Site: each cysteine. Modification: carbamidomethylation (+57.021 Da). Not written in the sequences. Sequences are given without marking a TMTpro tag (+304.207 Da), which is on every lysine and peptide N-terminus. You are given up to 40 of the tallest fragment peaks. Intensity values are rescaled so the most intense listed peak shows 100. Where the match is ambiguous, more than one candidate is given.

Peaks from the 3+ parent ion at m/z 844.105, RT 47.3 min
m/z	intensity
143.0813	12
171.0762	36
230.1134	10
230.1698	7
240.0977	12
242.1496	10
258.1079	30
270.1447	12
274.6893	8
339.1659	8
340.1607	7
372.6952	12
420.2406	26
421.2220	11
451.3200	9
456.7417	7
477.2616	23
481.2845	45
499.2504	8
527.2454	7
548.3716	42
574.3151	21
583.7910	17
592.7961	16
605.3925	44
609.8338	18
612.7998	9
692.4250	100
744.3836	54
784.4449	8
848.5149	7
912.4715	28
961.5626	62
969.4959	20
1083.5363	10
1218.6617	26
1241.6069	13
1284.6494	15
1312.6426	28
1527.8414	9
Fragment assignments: y4 692.4250; y7 961.5626; b5 744.3836; y7++ 481.2845; y3 605.3925; y2 548.3716; internal-P(+15.99)G 171.0762; internal-P(+15.99)GS 258.1079; b12 1312.6426; b7 912.4715; b1 420.2406; y10 1218.6617; b2 477.2616; b3 574.3151; b8 969.4959; y10++ 609.8338; a12 1284.6494; b11 1241.6069; internal-P(+15.99)GS-H2O 240.0977; internal-P(+15.99)G-CO 143.0813; internal-P(+15.99)GV 270.1447; b9 1083.5363; internal-TGA 230.1134; y1 451.3200; internal-P(+15.99)GPA 339.1659; y2++ 274.6893; internal-PAGN 340.1607; y6 848.5149; internal-P(+15.99)GSP(+15.99)GV 527.2454
Sequence: DGPP(+15.99)GPAGNTGAP(+15.99)GSP(+15.99)GVSGPK
Probability correct: 0.75
Close rivals: none of these 0.25
Measured neutral mass: 2529.293 Da

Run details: The specimen is from Homo sapiens. Peptides were produced with trypsin as the protease. MS instrument: Orbitrap Exploris 480 | fragmentation: HCD.